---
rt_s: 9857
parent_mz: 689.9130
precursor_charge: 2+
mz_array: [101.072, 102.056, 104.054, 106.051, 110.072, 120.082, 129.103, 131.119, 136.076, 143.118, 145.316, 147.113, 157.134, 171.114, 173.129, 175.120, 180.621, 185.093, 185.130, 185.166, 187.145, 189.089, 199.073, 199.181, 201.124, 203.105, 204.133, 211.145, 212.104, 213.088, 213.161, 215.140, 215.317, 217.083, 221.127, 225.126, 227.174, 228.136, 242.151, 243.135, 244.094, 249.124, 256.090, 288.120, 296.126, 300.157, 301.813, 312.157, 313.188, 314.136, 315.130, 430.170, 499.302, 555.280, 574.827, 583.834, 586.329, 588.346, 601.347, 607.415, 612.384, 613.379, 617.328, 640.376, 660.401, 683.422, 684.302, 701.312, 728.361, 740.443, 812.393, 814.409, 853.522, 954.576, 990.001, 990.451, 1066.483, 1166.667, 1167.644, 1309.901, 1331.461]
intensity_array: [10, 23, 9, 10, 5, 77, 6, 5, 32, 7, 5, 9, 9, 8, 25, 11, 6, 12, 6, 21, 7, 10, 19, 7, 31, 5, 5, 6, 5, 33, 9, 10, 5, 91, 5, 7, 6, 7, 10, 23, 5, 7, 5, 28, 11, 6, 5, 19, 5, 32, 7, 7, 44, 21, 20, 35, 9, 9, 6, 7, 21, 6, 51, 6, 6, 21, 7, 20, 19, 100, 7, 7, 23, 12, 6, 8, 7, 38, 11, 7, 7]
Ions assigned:
175.120  y1
499.302  y4
612.384  y5
683.422  y6
740.443  y7
853.522  y8
954.576  y9
1166.667  y11
583.834  y11(2+)
640.376  y12(2+)
213.161  b2
574.827  y11-18(2+)
185.166  a2
242.151  internal LGA
296.126  internal PDT-18
314.136  internal PDT
555.280  internal PDTLGA
Top hit: VLPDTLGALPNLR - firm, 99%
Modifications: none
Formula: C62H107N17O18
Precursor mass error: +9.7 ppm
Bond coverage: 9 of 12
Source protein: Protein scribble homolog (SCRIB, Q14160)
Protein positions: 188-200
Species: Homo sapiens
Precursor neutral mass: 1377.811 Da

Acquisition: The sample was prepared from Homo sapiens. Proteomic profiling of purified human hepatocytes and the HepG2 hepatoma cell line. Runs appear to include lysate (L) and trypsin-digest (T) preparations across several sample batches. Ion dissociation was performed by HCD.